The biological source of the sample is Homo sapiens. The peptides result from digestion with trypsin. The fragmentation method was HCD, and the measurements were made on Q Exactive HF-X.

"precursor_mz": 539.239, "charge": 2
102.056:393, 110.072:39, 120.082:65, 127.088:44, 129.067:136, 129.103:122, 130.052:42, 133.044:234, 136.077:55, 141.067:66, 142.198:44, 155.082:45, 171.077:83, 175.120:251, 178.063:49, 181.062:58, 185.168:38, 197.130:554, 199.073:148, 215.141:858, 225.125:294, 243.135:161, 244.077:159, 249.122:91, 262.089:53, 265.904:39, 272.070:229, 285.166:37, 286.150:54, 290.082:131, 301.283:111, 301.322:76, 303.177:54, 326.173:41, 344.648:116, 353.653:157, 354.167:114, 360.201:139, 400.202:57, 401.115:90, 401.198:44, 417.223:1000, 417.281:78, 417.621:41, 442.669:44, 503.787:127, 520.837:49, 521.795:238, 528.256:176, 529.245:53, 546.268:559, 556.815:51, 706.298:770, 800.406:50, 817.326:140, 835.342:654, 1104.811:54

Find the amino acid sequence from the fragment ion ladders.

Since the precursor at m/z 539.239 has charge 2+, its neutral mass is 1076.463 Da.

Take water plus a proton (19.018) as the start and read the y series from the C-terminus:
y1 175.120: +156.102 = R
y2 303.177: +128.057 = Q
y3 360.201: +57.024 = G
y4 417.223: +57.022 = G
y5 546.268: +129.045 = E
y6 706.298: +160.030 = C(+57.02)
y7 835.342: +129.044 = E
Delta mass, final y ion to intact peptide (MH+): 242.13 = possibly E + L/I, or K + N (order not shown)

Reading, N- to C-terminus: <242.13>EC[Carbamidomethyl]EGGQR (unresolved stretches are given as masses).

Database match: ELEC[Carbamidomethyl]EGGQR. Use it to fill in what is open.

242.13 = EL (calculated 242.127)
Whole peptide: calculated 1076.456 Da, measured 1076.463.

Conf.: high
Fragment annotation: y1 at 175.120; y2 at 303.177; y3 at 360.201; y4 at 417.223; y5 at 546.268; y6 at 706.298; y6^2+ at 353.653; y7 at 835.342; b2 at 243.135; y2-H2O at 285.166; y2-NH3 at 286.150; y5-H2O at 528.256; y5-NH3 at 529.245; y6-H2O^2+ at 344.648; y7-H2O at 817.326; b2-H2O at 225.125; b3-H2O at 354.167; a1 at 102.056; a2 at 215.141; internal EC[Carbamidomethyl]-CO at 262.089; internal EC[Carbamidomethyl]-H2O at 272.070; internal EC[Carbamidomethyl] at 290.082; imm(C(cam)) at 133.044